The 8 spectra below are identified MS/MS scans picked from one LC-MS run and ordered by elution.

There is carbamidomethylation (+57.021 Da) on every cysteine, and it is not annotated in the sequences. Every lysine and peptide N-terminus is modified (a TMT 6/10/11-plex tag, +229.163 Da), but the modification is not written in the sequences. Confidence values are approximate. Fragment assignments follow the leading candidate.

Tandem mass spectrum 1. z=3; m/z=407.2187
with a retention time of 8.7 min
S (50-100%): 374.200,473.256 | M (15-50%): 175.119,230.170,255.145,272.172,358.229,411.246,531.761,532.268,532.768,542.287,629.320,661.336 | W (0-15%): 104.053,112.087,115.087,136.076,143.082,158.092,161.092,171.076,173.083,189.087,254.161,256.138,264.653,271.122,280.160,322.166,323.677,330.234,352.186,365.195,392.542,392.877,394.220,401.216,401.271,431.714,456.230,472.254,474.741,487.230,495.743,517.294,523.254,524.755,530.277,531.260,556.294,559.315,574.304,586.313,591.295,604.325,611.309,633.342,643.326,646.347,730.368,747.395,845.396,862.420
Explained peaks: y1 +R = 175.119 | y2 +P = 272.172 | y4 +MR = 559.315 | y4^2+ = 280.160 | y5 +S = 646.347 | y5^2+ = 323.677 | y6 +T = 747.395 | y6^2+ = 374.200 | y7 +D = 862.420 | y7^2+ = 431.714 | b1 +Q = 358.229 | b2 +D = 473.256 | b3 +T = 574.304 | b4 +S = 661.336 | b6^2+ +MR = 474.741 | y1-NH3 = 158.092 | y2-H2O = 254.161 | y2-NH3 = 255.145 | y3-NH3 = 411.246 | y4-NH3 = 542.287 | y5-NH3 = 629.320 | y6-NH3 = 730.368 | y6-H2O^2+ = 365.195 | y7-NH3 = 845.396 | b2-NH3 = 456.230 | b3-H2O = 556.294 | b4-H2O = 643.326 | a1 = 330.234 | a4 = 633.342 | precursor-H2O^3+ = 401.216 | internal TS-CO = 161.092 | internal TS-H2O = 171.076 | internal TS = 189.087 | immonium M = 104.053 | immonium R-NH3 = 112.087 | intact tag = 230.170
Leading candidate: QDTSMRPR (almost certain)
Matched intensity: 76%; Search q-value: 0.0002; Protein's organism: Homo sapiens

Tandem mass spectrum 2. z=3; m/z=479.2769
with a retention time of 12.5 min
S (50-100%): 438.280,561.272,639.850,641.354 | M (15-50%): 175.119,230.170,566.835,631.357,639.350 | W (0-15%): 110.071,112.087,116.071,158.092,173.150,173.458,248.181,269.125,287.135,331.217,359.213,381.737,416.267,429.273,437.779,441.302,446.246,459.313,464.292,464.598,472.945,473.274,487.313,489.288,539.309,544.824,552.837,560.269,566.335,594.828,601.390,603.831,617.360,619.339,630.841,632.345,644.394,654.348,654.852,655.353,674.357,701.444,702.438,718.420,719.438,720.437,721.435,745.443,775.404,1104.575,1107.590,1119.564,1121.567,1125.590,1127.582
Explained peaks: y1 +R = 175.119 | y3^2+ +KE = 331.217 | y4^2+ +T = 381.737 | y5^2+ +I = 438.280 | y7^2+ +SD = 539.309 | b1 +E = 359.213 | b2 +S = 446.246 | b3 +D = 561.272 | b4 +I = 674.357 | b5 +T = 775.404 | b6^2+ +K = 566.835 | b7^2+ +E = 631.357 | y1-NH3 = 158.092 | y2-NH3 = 287.135 | y3-NH3 = 644.394 | y4-NH3 = 745.443 | y5-H2O^2+ = 429.273 | precursor-H2O^3+ = 473.274 | internal TK-H2O = 441.302 | internal TK = 459.313 | internal ITKE = 701.444 | immonium R-NH3 = 112.087 | intact tag = 230.170
Leading candidate: ESDITKER (almost certain)
Matched intensity: 56%; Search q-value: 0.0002; Protein's organism: Homo sapiens

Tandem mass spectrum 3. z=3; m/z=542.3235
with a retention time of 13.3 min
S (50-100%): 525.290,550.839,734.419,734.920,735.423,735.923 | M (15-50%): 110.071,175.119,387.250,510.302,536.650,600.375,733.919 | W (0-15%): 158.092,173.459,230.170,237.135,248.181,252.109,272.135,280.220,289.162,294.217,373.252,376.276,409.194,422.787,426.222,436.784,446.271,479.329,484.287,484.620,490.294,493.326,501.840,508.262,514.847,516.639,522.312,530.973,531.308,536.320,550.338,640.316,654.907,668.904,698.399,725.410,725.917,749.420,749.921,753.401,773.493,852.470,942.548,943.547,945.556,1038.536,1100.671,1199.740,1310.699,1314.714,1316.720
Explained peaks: y1 +R = 175.119 | y2 +N = 289.162 | y3 +H = 426.222 | y4 +V = 525.290 | y5 +D = 640.316 | y6 +I = 753.401 | y7 +V = 852.470 | y9 +GE = 1038.536 | b1^2+ +K = 294.217 | b3 +GE = 773.493 | b3^2+ = 387.250 | b4^2+ +V = 436.784 | b5^2+ +I = 493.326 | b6 +D = 1100.671 | b6^2+ = 550.839 | b7 +V = 1199.740 | b7^2+ = 600.375 | b8^2+ +H = 668.904 | y1-NH3 = 158.092 | y2-NH3 = 272.135 | y3-NH3 = 409.194 | y4-NH3 = 508.262 | precursor-H2O^3+ = 536.320 | precursor-NH3^3+ = 536.650 | internal VH = 237.135 | internal HN = 252.109 | immonium H = 110.071 | intact tag = 230.170
Leading candidate: KGEVIDVHNR (almost certain)
Matched intensity: 49%; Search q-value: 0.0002; Protein's organism: Homo sapiens

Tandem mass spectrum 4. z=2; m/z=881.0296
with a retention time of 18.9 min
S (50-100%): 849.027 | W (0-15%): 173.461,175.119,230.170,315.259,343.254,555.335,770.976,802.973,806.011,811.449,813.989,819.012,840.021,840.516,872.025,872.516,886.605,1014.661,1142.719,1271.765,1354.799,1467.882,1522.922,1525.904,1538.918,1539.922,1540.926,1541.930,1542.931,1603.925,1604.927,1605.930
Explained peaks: y1 +R = 175.119 | y6 = 886.605 | y7 +Q = 1014.661 | y8 +Q = 1142.719 | y9 +E = 1271.765 | b1 +L = 343.254 | y10-CH4SO = 1354.799 | b3-CH4SO = 555.335 | b5-CH4SO = 811.449 | a1 = 315.259 | precursor-CH4SO^2+ = 849.027 | precursor-H2O^2+ = 872.025 | precursor-NH3^2+ = 872.516 | intact tag = 230.170
Leading candidate: LM[Oxidation]EQQGALLKR (highly likely)
Matched intensity: 71%; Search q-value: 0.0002; Protein's organism: Homo sapiens

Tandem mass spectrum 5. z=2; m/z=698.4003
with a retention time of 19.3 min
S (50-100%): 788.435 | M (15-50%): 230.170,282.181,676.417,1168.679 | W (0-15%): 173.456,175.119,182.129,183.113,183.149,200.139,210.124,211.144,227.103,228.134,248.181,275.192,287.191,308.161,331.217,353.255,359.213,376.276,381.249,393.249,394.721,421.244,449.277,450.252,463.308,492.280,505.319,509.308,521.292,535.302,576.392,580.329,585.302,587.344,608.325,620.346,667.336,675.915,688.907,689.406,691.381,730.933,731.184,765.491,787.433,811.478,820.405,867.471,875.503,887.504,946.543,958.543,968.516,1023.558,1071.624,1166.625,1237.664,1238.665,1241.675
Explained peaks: y1 +K = 376.276 | y2 +S = 463.308 | y3 +L = 576.392 | y6 +SPD = 875.503 | y7 +A = 946.543 | b1 +G = 287.191 | b2 +Y = 450.252 | b3 +A = 521.292 | b4 +S = 608.325 | b6 +PD = 820.405 | a4 = 580.329 | intact tag = 230.170
Leading candidate: GYASPDLSK (highly likely)
Matched intensity: 13%; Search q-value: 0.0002; Protein's organism: Homo sapiens

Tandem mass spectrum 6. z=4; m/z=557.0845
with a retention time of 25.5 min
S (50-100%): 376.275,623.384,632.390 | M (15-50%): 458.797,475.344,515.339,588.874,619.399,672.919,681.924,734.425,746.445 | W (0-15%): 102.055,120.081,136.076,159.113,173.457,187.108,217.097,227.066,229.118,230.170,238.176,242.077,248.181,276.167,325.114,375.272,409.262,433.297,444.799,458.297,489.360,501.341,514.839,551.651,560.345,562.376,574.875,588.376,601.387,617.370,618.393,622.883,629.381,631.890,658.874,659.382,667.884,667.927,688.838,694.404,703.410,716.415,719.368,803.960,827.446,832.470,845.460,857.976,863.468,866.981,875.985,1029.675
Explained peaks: y1 +K = 376.275 | y2 +V = 475.344 | y2^2+ = 238.176 | y3 +S = 562.376 | y4 +G = 619.399 | y5 +D = 734.425 | y6 +E = 863.468 | b3^2+ +TKE = 409.262 | b4^2+ +V = 458.797 | b5 +I = 1029.675 | b5^2+ = 515.339 | b6^2+ +F = 588.874 | b7^2+ +S = 632.390 | b8^2+ +V = 681.924 | b9^2+ +E = 746.445 | b10^2+ +D = 803.960 | b11^2+ +G = 832.470 | b12^2+ +S = 875.985 | y4-H2O = 601.387 | y5-H2O = 716.415 | y6-H2O = 845.460 | b7-H2O^2+ = 623.384 | b8-H2O^2+ = 672.919 | b12-H2O^2+ = 866.981 | internal SV-CO = 159.113 | internal SV = 187.108 | internal EV = 229.118 | immonium E = 102.055 | immonium F = 120.081 | intact tag = 230.170
Leading candidate: TKEVIFSVEDGSVK (highly likely)
Matched intensity: 82%; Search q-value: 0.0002; Protein's organism: Homo sapiens

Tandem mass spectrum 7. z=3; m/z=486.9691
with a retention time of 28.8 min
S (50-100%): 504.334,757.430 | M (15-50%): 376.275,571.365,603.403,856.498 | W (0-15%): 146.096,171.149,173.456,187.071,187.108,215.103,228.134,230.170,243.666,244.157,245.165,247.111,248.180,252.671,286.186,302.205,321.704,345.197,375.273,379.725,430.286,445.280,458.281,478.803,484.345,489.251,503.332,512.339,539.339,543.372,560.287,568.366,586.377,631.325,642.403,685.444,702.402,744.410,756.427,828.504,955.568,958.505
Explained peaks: y1 +K = 376.275 | y2 +Q = 504.334 | y2^2+ = 252.671 | y3 +V = 603.403 | y3^2+ = 302.205 | b1 +D = 345.197 | b2 +I = 458.281 | b3 +L = 571.365 | b4 +A = 642.403 | b5 +D = 757.430 | b6 +V = 856.498 | b7 +V = 955.568 | y2-NH3^2+ = 244.157 | y3-NH3 = 586.377 | y4-NH3 = 685.444 | a2 = 430.286 | a3 = 543.372 | a6 = 828.504 | internal AD = 187.071 | internal DV-CO = 187.108 | internal DV = 215.103 | internal VQ = 228.134 | intact tag = 230.170
Leading candidate: DILADVVQK (almost certain)
Matched intensity: 84%; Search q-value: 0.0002; Protein's organism: Homo sapiens

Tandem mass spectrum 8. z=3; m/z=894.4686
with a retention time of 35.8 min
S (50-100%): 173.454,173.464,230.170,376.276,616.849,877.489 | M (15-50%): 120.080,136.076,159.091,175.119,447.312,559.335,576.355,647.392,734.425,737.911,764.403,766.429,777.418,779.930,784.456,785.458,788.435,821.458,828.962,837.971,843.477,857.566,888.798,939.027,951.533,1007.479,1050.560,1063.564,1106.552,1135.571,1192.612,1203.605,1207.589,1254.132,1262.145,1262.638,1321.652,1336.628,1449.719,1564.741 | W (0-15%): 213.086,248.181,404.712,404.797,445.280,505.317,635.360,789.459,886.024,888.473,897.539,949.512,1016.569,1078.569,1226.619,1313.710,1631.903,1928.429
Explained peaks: y1 +R = 175.119 | y8 = 1007.479 | y9 +V = 1106.552 | y10 +T = 1207.589 | y11 +E = 1336.628 | y12 +I = 1449.719 | y13 +D = 1564.741 | b4^2+ = 445.280 | b6^2+ +ID = 559.335 | b7^2+ +D = 616.849 | b9^2+ +IE = 737.911 | b10^2+ +T = 788.435 | b11^2+ +V = 837.971 | b13^2+ +IN = 951.533 | b10-NH3^2+ = 779.930 | b11-H2O^2+ = 828.962 | precursor-H2O^3+ = 888.473 | precursor-NH3^3+ = 888.798 | intact tag = 230.170
Leading candidate: TSNKIDDIETVINMLCNSR (almost certain)
Matched intensity: 33%; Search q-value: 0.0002; Protein's organism: Homo sapiens

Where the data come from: Organism of origin: Homo sapiens. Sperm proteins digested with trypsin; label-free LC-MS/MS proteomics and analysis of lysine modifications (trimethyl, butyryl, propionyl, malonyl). Experimental condition: material: sperm from semen; clinical group: normal. Protein digestion was performed with trypsin. The peptide ions were fragmented by HCD; the mass spectrometer was Orbitrap Fusion.